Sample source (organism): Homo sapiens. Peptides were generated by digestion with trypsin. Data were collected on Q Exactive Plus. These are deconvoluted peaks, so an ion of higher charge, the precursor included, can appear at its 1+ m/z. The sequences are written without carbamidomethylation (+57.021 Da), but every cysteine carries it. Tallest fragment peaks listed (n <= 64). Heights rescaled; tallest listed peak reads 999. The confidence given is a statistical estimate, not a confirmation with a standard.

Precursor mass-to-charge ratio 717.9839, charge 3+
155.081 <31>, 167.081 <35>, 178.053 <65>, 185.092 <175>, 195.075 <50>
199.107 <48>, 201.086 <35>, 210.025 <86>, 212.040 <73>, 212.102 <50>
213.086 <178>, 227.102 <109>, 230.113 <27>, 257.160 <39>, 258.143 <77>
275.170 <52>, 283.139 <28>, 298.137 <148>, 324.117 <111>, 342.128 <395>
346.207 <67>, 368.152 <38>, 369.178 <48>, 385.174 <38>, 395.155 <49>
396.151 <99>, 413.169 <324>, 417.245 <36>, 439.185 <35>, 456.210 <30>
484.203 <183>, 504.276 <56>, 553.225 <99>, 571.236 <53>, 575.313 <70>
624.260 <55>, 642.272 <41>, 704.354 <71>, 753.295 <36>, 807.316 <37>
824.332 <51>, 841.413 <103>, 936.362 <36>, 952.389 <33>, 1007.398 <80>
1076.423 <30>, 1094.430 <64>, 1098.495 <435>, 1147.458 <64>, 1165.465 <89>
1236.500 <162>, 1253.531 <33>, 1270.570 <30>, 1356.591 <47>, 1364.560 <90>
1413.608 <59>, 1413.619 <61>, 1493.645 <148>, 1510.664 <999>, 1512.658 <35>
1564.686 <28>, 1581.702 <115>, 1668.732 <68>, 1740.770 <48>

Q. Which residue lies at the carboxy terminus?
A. Residue: lysine (K).

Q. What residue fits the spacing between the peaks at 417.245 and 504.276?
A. The difference is 87.031, which corresponds to serine (S), residue mass 87.032.

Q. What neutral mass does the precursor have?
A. Result 2150.930 Da; calc: (m/z − 1.00728) × 3.

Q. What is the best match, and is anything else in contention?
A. DPEAASAPGSGNPCHEASAAQK
Match confidence: 99%

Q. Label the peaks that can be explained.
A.
y15	1510.664
y10	1098.495
b3	342.128
b4	413.169
b5	484.203
b2	213.086
a2	185.092
y15-NH3	1493.645
int. PEA	298.137
y16	1581.702
b3-H2O	324.117
int. PE	227.102
y8	841.413
b6-H2O	553.225
y2-NH3	258.143
y7	704.354
y6	575.313
y17	1668.732
y3	346.207
y14	1413.619
y5	504.276
b7-H2O	624.260
b6	571.236
y2	275.170
int. NP	212.102
b2-H2O	195.075
b4-H2O	395.155
int. PE-CO	199.107
int. PEAA	369.178
y13	1356.591
b7	642.272
y2-H2O	257.160
y4	417.245
int. EA	201.086
int. PG	155.081
a5	456.210
y16-NH3	1564.686
int. AAS	230.113

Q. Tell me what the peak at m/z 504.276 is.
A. The peak at m/z 504.276 comes from y5, that is, the last 5 residues (SAAQK), charge 1+.